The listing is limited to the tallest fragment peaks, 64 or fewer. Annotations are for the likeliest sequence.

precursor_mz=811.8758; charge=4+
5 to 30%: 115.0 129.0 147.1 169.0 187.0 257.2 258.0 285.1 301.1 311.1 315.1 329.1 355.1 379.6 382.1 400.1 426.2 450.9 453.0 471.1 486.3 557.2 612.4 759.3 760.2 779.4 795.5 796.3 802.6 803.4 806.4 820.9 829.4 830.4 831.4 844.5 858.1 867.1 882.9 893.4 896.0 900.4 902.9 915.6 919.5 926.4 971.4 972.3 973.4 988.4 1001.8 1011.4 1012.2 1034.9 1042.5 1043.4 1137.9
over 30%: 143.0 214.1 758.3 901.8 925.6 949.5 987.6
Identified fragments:
  147.1 y1 +K
  758.3 y7
  379.6 y7 2+
  829.4 y8 +A
  900.4 y9 +A
  450.9 y9 2+
  1042.5 y11 +AA
  557.2 y12 2+ +A
  1001.8 y21 2+
  844.5 y27 3+
  882.9 y28 3+ +D
  901.8 y29 3+ +G
  925.6 y30 3+ +A
  987.6 y32 3+ +DA
  1011.4 y33 3+ +A
  1034.9 y34 3+ +A
  143.0 b2 +AA
  214.1 b3 +A
  285.1 b4 +A
  400.1 b5 +D
  471.1 b6 +A
  129.0 y1-H2O
  315.1 y3-H2O
  382.1 b5-H2O
  115.0 a2
  486.3 y10 2+ or b12 2+
  971.4 y10 or b12
  759.3 y7 M+1
  830.4 y8 M+1
  1043.4 y11 M+1
Proposed peptides:
  AAAADAAGDAADNGTSKDGEDAADAAAAAPAKESVK - near certain, 99%
Molecular formula: C130H210N40O57 | Cleavages seen: 15 of 35 | Protein: Bacchus (Bacc, Q9VQF7) | Species: Drosophila melanogaster | Neutral mass: 3243.474 Da

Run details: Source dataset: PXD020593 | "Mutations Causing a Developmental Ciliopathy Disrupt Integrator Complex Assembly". Species in the dataset: Drosophila melanogaster and Homo sapiens. Sample details: strain: S2. The enzyme used for digestion was trypsin. MS instrument: Orbitrap Fusion. Fragment masses are of low resolution, good to about 0.5 m/z.